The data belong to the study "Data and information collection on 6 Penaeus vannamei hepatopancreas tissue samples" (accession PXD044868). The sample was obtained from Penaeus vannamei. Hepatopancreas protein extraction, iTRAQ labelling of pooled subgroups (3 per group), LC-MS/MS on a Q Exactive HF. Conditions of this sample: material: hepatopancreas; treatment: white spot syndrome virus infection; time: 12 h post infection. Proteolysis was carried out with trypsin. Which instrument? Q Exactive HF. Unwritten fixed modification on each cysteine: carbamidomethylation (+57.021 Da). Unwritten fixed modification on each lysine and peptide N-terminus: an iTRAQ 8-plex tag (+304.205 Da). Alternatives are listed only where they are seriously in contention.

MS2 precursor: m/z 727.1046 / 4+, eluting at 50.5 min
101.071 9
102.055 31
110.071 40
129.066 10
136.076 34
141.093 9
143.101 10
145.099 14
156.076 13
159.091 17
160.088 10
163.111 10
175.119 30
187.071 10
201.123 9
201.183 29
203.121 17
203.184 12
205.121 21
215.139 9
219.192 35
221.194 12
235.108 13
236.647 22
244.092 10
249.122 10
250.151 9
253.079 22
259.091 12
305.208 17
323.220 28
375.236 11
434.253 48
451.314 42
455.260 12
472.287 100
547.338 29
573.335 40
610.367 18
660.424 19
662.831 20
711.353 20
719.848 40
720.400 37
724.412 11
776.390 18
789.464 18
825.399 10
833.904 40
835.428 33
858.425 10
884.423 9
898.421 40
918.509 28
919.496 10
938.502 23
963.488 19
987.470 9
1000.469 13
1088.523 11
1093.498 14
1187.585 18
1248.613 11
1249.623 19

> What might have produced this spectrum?
EYNFETVHNIDEFGADFTPTVR (prob. 0.99)

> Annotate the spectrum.
y1 175.119, y3 375.236, y4 472.287, y4^2+ 236.647, y5 573.335, y6 720.400, y7 835.428, y9 963.488, b1 434.253, b3 711.353, b4 858.425, b5 987.470, b6 1088.523, b7 1187.585, b8^2+ 662.831, b9^2+ 719.848, b10^2+ 776.390, b11^2+ 833.904, b12^2+ 898.421, b14^2+ 1000.469, b16^2+ 1093.498, y4-NH3 455.260, internal-GA-CO 101.071, internal-GA 129.066, internal-AD 187.071, internal-TV 201.123, internal-GAD 244.092, internal-FT 249.122, immonium E 102.055, immonium H 110.071, immonium Y 136.076